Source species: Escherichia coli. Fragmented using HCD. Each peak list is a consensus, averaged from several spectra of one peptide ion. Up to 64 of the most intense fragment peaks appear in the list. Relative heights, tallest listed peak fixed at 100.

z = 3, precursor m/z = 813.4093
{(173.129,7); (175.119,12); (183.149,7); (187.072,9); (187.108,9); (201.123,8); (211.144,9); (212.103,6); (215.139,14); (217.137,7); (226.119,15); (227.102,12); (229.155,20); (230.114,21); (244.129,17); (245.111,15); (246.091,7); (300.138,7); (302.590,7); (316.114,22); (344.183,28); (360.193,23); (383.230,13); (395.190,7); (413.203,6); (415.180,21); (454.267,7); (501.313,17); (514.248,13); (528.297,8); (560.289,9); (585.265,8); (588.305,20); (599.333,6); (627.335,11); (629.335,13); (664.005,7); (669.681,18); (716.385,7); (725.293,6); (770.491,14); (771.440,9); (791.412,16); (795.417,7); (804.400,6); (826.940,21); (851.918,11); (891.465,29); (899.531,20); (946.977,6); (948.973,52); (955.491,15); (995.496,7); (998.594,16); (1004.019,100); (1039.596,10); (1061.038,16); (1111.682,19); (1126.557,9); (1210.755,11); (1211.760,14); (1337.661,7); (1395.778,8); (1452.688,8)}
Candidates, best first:
- VSMNPQEANYAYLRGEVELVR - 90%
Elemental formula: C106H168N30O34S
Explained intensity: 28%
Bond coverage: 7 of 20
Protein: Inducible ornithine decarboxylase (speF, P24169)
Protein positions: 624-644
Species: Escherichia coli
Peak annotations: 1004.02: y17++; 891.47: y15++; 826.94: y14++; 415.18: internal GEVE; 1061.04: y18++; 955.49: y16++; 175.12: y1; 187.11: b2; 1126.56: y19++; 995.50: y17-NH3++; 300.14: b3-H2O; 946.98: y16-NH3++